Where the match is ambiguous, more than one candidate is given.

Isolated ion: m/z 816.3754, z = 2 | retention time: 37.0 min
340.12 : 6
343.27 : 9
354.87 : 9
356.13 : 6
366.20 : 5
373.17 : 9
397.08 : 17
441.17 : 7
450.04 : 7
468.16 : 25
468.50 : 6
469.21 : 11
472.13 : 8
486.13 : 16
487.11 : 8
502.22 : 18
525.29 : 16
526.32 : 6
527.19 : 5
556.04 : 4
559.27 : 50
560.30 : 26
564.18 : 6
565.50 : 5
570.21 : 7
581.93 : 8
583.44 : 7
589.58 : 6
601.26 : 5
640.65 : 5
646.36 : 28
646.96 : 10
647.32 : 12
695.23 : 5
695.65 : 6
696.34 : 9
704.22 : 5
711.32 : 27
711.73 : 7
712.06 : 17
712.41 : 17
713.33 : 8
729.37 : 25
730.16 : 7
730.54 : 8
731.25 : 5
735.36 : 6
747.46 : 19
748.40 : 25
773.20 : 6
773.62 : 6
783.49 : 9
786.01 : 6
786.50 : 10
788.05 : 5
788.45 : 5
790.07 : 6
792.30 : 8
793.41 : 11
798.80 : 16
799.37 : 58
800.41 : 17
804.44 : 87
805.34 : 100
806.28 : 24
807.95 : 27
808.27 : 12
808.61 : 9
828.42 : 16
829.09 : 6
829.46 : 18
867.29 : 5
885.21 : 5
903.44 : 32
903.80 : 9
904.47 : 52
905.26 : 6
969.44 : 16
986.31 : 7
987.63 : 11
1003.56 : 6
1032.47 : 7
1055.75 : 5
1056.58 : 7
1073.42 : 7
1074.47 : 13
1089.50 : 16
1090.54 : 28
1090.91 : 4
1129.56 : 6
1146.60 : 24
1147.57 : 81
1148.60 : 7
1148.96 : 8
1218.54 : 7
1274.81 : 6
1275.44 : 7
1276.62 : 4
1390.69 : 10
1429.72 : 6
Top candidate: ELDGAGGEVGTSGPNSGK
Estimated confidence: confident
Modifications: none; Monoisotopic mass: 1630.7435 Da; Share of listed intensity explained: 30%; Source protein: Uncharacterized protein (AB1Y20_011608, A0AB34IHX1); Protein positions: 19-36; Observed mass: 1630.736 Da
Peak assignments:
340.12 b3-H2O
468.16 b5-H2O
486.13 b5
502.22 y5
525.29 b6-H2O
526.32 b6-H2O M+1
559.27 y6
646.36 y7
711.32 b8-H2O
729.37 b8
747.46 y8
804.44 y9
828.42 b9
903.44 y10
1032.47 y11
1073.42 b12
1089.50 y12
1129.56 y13-NH3
1146.60 y13

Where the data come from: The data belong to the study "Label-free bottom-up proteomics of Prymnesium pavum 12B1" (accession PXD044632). Taxonomy: Prymnesium parvum. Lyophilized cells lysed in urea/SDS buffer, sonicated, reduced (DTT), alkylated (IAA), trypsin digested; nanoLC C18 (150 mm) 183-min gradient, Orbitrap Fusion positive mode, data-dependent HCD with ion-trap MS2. Digested with trypsin. Instrument: Orbitrap Fusion; fragmentation: CID. The fragment scans are low resolution (about ±0.5 m/z).